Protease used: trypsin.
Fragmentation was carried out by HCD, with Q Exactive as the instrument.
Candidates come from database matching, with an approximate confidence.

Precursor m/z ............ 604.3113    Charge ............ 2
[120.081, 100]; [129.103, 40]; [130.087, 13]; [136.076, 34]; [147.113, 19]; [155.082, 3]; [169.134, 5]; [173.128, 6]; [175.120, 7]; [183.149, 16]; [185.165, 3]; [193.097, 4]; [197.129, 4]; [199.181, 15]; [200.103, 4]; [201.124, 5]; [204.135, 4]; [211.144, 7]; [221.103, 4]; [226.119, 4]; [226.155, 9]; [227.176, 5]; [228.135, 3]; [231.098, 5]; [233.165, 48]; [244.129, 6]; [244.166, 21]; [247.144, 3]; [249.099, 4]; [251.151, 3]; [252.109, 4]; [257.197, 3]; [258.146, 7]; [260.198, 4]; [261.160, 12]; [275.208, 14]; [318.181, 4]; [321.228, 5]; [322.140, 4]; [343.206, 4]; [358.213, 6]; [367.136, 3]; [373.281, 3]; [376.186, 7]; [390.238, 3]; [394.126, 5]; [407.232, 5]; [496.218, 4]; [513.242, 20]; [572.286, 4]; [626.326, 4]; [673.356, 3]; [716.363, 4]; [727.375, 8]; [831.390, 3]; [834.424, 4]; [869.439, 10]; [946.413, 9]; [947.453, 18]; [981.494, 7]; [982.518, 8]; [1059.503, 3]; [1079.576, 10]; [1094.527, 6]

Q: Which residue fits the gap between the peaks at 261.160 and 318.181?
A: Between the peaks lies a gap of 57.021, matching glycine (G), for which the residue mass is 57.021.

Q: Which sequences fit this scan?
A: IFGYTIHNDK (0.99)

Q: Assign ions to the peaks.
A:
- y1 +K, 147.113
- y3 +ND, 376.186
- y4 +H, 513.242
- y5 +I, 626.326
- y6 +T, 727.375
- y8 +GY, 947.453
- y9 +F, 1094.527
- b2 +IF, 261.160
- b3 +G, 318.181
- y1-H2O, 129.103
- y1-NH3, 130.087
- y2-H2O, 244.129
- y4-NH3, 496.218
- a2, 233.165
- internal-IH, 251.151
- internal-HN, 252.109
- internal-GYT, 322.140
- internal-HND, 367.136
- immonium F, 120.081
- immonium Y, 136.076

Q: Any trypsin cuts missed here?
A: It has none.

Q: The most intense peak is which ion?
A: The ion at m/z 120.081 is immonium F, corresponding to the immonium ion of phenylalanine.

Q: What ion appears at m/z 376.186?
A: You are looking at y3 at m/z 376.186, which corresponds to the last 3 residues (NDK), charge 1+.

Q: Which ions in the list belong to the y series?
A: y1, y3, y4, y5, y6, y8 and y9.